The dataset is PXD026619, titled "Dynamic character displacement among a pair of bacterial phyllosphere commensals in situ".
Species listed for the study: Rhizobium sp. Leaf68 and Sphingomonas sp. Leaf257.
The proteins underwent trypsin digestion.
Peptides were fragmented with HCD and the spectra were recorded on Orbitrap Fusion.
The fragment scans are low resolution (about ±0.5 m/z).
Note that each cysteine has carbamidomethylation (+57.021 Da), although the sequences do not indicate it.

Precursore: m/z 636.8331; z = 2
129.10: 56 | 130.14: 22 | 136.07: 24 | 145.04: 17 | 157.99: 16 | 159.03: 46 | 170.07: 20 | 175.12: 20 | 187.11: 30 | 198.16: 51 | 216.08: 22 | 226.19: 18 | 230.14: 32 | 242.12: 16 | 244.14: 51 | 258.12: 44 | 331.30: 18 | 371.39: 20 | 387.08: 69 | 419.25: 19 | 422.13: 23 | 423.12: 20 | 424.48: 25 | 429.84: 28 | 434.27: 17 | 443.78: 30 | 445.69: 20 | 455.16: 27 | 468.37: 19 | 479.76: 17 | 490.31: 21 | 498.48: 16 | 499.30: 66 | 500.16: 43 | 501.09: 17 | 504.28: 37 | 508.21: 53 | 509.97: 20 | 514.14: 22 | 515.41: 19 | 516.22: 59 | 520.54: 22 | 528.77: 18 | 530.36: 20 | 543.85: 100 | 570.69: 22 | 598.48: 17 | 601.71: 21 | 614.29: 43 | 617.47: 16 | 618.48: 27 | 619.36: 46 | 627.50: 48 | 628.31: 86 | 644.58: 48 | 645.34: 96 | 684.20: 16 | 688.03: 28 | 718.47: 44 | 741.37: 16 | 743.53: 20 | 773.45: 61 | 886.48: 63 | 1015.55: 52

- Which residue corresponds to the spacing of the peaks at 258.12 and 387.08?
  Between the peaks lies a gap of 128.96, matching glutamate (E), for which the residue mass is 129.04.

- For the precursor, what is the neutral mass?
  Taking the proton mass 1.00728 off the m/z and then multiplying by 2 gives 1271.652 Da.

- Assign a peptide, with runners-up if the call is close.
  WAELKEGQSPK
Conf.: 99%

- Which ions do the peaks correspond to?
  {"543.85": "y(10)++", "645.34": "y(6)", "387.08": "b(3)", "886.48": "y(8)", "773.45": "y(7)", "516.22": "y(5)", "129.10": "y(1)-H2O", "508.21": "y(9)++", "1015.55": "y(9)", "244.14": "y(2)", "627.50": "p-H2O++", "258.12": "b(2)", "230.14": "a(2)", "443.78": "y(8)++", "515.41": "b(9)++", "331.30": "y(3)", "226.19": "y(2)-H2O"}

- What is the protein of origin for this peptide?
  Carbonic anhydrase (HKX05_06225, A0A7Y7QU92, Sphingomonas sanguinis), residues 26 to 36; number of other genes with the same peptide: 4.

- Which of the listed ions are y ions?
  y2, y3, y5, y6, y7, y8, y9 and y10.

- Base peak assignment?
  What appears at m/z 543.85 is y(10)++, namely the last 10 residues (AELKEGQSPK), charge 2+.

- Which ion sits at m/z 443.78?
  The peak at m/z 443.78 is assigned to y(8)++, which represents the last 8 residues (LKEGQSPK), charge 2+.